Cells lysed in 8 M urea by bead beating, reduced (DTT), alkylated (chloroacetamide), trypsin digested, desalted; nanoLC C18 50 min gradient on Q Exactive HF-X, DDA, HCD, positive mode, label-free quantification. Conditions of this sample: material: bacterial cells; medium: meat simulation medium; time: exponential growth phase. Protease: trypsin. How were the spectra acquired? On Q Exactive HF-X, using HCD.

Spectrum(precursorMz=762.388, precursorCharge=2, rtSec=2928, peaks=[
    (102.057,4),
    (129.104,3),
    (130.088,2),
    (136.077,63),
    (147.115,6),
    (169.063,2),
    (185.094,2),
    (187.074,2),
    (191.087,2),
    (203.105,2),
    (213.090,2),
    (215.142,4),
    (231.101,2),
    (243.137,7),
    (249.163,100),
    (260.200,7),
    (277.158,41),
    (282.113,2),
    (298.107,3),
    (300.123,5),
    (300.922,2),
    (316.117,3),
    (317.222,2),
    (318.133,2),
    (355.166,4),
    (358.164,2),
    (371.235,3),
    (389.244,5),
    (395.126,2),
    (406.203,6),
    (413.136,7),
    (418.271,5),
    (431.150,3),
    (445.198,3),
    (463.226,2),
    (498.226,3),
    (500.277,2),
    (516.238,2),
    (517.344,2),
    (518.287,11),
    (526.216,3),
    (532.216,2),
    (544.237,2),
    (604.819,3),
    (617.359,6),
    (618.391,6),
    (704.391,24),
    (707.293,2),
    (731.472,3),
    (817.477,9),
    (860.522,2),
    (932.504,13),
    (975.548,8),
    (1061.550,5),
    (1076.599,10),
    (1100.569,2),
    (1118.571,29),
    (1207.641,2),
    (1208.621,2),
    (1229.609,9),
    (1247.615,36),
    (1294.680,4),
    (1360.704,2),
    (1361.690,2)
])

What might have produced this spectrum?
{"YLEGEDISVEELK": "99%"}

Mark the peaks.
102.057 imm. E | 129.104 y1-H2O | 130.088 y1-NH3 | 136.077 imm. Y | 147.115 y1 | 169.063 int. EG-H2O | 187.074 int. EG | 215.142 int. LE-CO | 243.137 int. LE | 249.163 a2 | 260.200 y2 | 277.158 b2 | 298.107 int. EGE-H2O | 316.117 int. EGE | 358.164 int. EDI | 371.235 y3-H2O | 389.244 y3 | 406.203 b3 | 445.198 int. EDIS | 463.226 b4 | 500.277 y4-H2O | 518.287 y4 | 617.359 y5 | 704.391 y6 | 707.293 b6 | 817.477 y7 | 932.504 y8 | 1061.550 y9 | 1100.569 y10-H2O | 1118.571 y10 | 1229.609 y11-H2O | 1247.615 y11 | 1360.704 y12